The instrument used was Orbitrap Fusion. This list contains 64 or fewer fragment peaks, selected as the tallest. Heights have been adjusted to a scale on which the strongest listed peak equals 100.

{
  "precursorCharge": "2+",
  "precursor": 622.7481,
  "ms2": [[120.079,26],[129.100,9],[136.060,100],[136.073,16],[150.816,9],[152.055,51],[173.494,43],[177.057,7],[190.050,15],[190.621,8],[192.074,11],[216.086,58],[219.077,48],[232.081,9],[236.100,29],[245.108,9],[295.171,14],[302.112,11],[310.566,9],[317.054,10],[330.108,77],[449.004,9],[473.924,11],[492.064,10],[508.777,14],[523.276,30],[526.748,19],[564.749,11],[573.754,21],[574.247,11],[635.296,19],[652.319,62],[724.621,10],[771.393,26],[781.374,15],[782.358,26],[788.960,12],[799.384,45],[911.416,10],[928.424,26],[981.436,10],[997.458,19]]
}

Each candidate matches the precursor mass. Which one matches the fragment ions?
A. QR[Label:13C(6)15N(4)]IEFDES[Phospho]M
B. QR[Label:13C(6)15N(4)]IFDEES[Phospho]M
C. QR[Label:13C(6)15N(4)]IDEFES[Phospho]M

Final answer: C, QR[Label:13C(6)15N(4)]IDEFES[Phospho]M. A count of matched b and y ions gives 4 for A, 4 for B and 6 for C.

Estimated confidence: almost certain, 99%
Annotation: {"120.079": "immonium F", "219.077": "y2-H3PO4", "295.171": "b2", "317.054": "y2", "523.276": "b4", "573.754": "precursor-H3PO4 2+", "574.247": "precursor-H3PO4 2+ isotope", "635.296": "b5-NH3", "652.319": "b5", "771.393": "a6", "781.374": "b6-H2O", "782.358": "b6-NH3", "799.384": "b6", "928.424": "b7", "997.458": "b8-H3PO4"}